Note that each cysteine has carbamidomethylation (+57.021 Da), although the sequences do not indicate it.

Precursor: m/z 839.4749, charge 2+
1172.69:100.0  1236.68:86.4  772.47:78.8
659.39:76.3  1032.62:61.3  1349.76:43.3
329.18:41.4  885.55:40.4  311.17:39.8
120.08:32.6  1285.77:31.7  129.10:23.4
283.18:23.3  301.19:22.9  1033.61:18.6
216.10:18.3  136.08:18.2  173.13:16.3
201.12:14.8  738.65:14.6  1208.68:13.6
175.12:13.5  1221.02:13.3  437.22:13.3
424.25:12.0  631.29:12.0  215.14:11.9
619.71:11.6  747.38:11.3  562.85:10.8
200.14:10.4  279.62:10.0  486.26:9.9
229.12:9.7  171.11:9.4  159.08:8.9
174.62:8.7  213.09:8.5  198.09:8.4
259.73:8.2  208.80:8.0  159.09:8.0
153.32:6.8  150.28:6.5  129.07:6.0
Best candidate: GASILGM[Oxidation]FILGSLVQR
How sure: secure
Modified residues: oxidation on M7 | Chemical formula: C75H128N20O21S | Theoretical neutral mass: 1676.9284 Da | Intensity explained: 72% | Bonds covered: 9 of 15 | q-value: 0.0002 | Source protein: PTS system, mannose/fructose/sorbose family, IID component (ANACAC_03620, B0MJ15) | Location: 184-199 | Neutral mass: 1676.935 Da | Residues whose order the peaks leave open: G1-A2, G6-M7, G11-Q15
Marked peaks:
1172.69:100.0[y11-CH4SO]  1236.68:86.4[y11]  772.47:78.8[y7]
659.39:76.3[y6]  1032.62:61.3[y9]  1349.76:43.3[y12]
329.18:41.4[b4]  885.55:40.4[y8]  311.17:39.8[b4-H2O]
120.08:32.6[imm. F]  1285.77:31.7[y12-CH4SO]  129.10:23.4[?]
283.18:23.3[?]  301.19:22.9[a4]  1033.61:18.6[?]
216.10:18.3[b3]  136.08:18.2[?]  173.13:16.3[int SI-CO]
201.12:14.8[int SI]  738.65:14.6[?]  1208.68:13.6[?]
175.12:13.5[y1]  1221.02:13.3[?]  437.22:13.3[?]
424.25:12.0[b5-H2O]  631.29:12.0[?]  215.14:11.9[?]
619.71:11.6[?]  747.38:11.3[?]  562.85:10.8[?]
200.14:10.4[?]  279.62:10.0[?]  486.26:9.9[?]
229.12:9.7[?]  171.11:9.4[int LG]  159.08:8.9[int AS]
174.62:8.7[?]  213.09:8.5[?]  198.09:8.4[b3-H2O]
259.73:8.2[?]  208.80:8.0[?]  159.09:8.0[?]
153.32:6.8[?]  150.28:6.5[?]  129.07:6.0[b2]

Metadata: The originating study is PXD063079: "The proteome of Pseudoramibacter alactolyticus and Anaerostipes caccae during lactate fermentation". Species listed for the study: Anaerostipes caccae and Pseudoramibacter alactolyticus. Proteomics of the chain-elongating bacteria Pseudoramibacter alactolyticus and Anaerostipes caccae grown on lactate with added acetate. For P. alactolyticus, the effect of leaving out acetate on the soluble proteome was also tested by comparing cultures grown on lactate with and without acetate. Sample conditions: material: cells; time: mid-exponential phase. Protein cleavage by trypsin. Precursors were fragmented using HCD; instrument: Q Exactive.